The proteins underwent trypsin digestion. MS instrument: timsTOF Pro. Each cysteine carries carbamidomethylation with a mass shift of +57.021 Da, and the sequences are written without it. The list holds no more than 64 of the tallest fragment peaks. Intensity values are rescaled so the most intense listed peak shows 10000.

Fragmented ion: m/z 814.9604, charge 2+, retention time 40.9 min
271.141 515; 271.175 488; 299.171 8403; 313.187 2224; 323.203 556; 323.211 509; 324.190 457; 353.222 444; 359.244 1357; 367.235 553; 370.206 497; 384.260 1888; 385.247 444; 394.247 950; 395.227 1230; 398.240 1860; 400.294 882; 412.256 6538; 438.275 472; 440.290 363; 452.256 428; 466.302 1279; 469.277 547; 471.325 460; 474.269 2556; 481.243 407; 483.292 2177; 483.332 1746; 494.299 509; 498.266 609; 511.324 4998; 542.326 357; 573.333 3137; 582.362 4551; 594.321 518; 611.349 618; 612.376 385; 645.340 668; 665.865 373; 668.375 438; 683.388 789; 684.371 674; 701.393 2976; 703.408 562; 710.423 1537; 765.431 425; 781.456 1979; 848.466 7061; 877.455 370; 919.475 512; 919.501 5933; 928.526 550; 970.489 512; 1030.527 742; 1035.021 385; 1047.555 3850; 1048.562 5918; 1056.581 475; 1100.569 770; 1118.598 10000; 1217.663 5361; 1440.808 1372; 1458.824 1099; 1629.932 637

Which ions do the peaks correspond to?
359.244 = y3 +IAR, 474.269 = y4 +D, 573.333 = y5 +V, 701.393 = y6 +Q, 848.466 = y7 +F, 919.501 = y8 +A, 1047.555 = y9 +Q, 1118.598 = y10 +A, 1217.663 = y11 +V, 665.865 = y12++ +I, 1458.824 = y13 +Q, 765.431 = y14++ +A, 299.171 = b3 +VAQ, 412.256 = b4 +I, 511.324 = b5 +V, 582.362 = b6 +A, 710.423 = b7 +Q, 781.456 = b8 +A, 928.526 = b9 +F, 1056.581 = b10 +Q, 683.388 = y6-H2O, 684.371 = y6-NH3, 1030.527 = y9-NH3, 1100.569 = y10-H2O, 1440.808 = y13-H2O, 394.247 = b4-H2O, 395.227 = b4-NH3, 494.299 = b5-NH3, 271.175 = a3, 384.260 = a4, 483.332 = a5, 271.141 = AQA internal, 313.187 = AQI internal, 370.206 = VAQA internal

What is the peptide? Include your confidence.
VAQIVAQAFQVDIAR
Conf.: very high

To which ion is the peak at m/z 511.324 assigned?
That peak, m/z 511.324, is b5: the first 5 residues (VAQIV), charge 1+.